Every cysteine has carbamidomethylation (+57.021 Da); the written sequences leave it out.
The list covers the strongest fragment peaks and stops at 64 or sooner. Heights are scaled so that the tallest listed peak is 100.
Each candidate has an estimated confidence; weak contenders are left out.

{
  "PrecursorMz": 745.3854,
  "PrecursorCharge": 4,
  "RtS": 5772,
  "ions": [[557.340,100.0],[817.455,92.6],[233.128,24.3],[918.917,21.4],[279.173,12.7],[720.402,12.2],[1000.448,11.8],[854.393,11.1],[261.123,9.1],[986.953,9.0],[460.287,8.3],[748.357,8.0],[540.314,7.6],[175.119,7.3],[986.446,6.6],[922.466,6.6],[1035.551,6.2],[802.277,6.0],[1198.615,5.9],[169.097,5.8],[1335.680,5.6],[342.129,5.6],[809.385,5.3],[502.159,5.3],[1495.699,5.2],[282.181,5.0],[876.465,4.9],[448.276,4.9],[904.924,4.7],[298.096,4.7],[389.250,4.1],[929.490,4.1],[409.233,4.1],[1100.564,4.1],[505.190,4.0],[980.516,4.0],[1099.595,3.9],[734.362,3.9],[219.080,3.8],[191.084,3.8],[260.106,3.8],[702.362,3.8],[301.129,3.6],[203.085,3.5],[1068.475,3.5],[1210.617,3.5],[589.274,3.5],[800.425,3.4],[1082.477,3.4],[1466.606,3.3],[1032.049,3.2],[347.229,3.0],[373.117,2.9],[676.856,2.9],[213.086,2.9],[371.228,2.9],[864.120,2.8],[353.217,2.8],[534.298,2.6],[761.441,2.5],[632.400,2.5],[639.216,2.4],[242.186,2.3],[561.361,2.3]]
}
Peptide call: M[Oxidation]AGLGLYGHYVR[Deamidated]PHVGTYLDEAITSIK (prob. 0.15); or M[Oxidation]AGLGLYGHYVRPHVGTYLDEAITSIK via the M+1 peak (prob. 0.10)
Deamidation and a 13C precursor both add about 1 Da.
Measured neutral mass: 2977.512 Da
Marked peaks (first sequence):
- 191.084: a2
- 219.080: b2
- 242.186: y2-H2O
- 347.229: y3
- 448.276: y4
- 561.361: y5
- 632.400: y6
- 761.441: y7
- 864.120: y23^3+
- 876.465: y8
- 1032.049: y18^2+
- 1100.564: y19^2+
- 1210.617: y21^2+

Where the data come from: Sample organism: Salmo salar. Conditions of this sample: material: blood plasma. Proteins were proteolysed with trypsin. Data were collected on Q Exactive.